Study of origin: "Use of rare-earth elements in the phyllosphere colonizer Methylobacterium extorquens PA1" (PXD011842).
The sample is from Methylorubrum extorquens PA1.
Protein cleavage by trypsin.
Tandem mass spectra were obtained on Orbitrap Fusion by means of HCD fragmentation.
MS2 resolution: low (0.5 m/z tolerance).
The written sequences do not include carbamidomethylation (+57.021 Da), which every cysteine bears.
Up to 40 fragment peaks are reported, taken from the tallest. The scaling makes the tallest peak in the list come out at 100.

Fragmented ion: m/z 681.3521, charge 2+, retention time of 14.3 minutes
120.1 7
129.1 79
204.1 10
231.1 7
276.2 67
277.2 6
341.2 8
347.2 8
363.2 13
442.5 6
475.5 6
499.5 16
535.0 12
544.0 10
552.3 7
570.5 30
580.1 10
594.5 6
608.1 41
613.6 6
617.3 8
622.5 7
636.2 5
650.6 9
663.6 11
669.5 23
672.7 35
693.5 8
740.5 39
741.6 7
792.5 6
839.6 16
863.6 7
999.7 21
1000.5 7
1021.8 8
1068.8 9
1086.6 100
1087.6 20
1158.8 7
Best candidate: FKSCVAVAGTHGK
Assignment confidence: 99%
PTMs: only the fixed ones
Molecular formula: C59H96N18O17S
Intensity explained: 90%
Taxon: Methylorubrum extorquens
Stretches of unproven order: G12-K13
Matched peaks: y(11) (1086.6), y(1)-H2O (129.1), b(2) (276.2), y(12)²⁺ (608.1), y(8) (740.5), parent-H2O²⁺ (672.7), y(6) (570.5), y(7) (669.5), y(10) (999.7), y(11)+i (1087.6), y(9) (839.6), y(5) (499.5), b(3) (363.2), y(11)-H2O²⁺ (535.0), y(2) (204.1), y(11)²⁺ (544.0), b(11)²⁺ (580.1), b(6) (693.5), y(3) (341.2), b(6)²⁺ (347.2), b(10) (1021.8), b(8) (863.6), b(5) (622.5), y(6)-H2O (552.3), b(11) (1158.8), y(8)+i (741.6), y(10)+i (1000.5), b(7) (792.5), y(4) (442.5), a(5) (594.5)